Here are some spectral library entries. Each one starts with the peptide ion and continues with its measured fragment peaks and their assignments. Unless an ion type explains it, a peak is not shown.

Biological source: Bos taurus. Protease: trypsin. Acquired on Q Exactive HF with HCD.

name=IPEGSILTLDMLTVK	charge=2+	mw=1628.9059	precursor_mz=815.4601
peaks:
[147.113, 51%] "y1+"
[183.149, 68%] "a2+"
[199.107, 49%] "int PE-CO"
[201.123, 26%] "int SI"
[211.144, 70%] "b2+"
[227.103, 100%] "int PE"
[246.181, 30%] "y2+"
[284.125, 58%] "int PEG"
[340.186, 37%] "b3+"
[347.227, 41%] "y3+"
[371.155, 27%] "int PEGS"
[460.312, 21%] "y4+"
[466.231, 45%] "b5-H2O+"
[484.240, 39%] "b5+"
[591.358, 23%] "y5+"
[597.328, 60%] "b6+"
[706.385, 28%] "y6+"
[710.380, 20%] "y13++"
[758.920, 81%] "y14++"
[920.503, 91%] "y8+"
[1033.594, 86%] "y9+"
[1146.679, 35%] "y10+"
[1290.727, 51%] "y12+"
[1419.772, 42%] "y13+"
Reliability: 99%